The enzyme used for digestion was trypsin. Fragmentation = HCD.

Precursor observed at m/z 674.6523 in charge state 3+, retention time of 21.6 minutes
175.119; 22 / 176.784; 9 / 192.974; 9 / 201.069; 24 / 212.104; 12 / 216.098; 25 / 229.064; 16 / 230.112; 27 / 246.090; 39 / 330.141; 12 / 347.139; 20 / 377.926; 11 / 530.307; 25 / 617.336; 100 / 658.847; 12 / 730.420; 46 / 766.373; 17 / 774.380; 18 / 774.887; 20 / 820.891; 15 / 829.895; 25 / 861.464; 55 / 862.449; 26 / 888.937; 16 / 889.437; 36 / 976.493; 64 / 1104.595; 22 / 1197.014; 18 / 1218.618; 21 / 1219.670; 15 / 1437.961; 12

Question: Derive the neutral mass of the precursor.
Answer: 2020.935 Da, which is the difference m/z − 1.00728 multiplied by 3.

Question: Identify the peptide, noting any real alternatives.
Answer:
- MNTQTNNNKDMLSNQIR - secure, 99%

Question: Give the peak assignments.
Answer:
y1+: 175.119
internal TQ-H2O: 212.104
internal NT: 216.098
b2-NH3+: 229.064
internal TQ: 230.112
b2+: 246.090
internal TNN: 330.141
b3+: 347.139
y4+: 530.307
y5+: 617.336
y6+: 730.420
y13++: 774.380
y13++ isotope: 774.887
y14-NH3++: 829.895
y7+: 861.464
y15++: 888.937
y8+: 976.493
y9+: 1104.595
y10+: 1218.618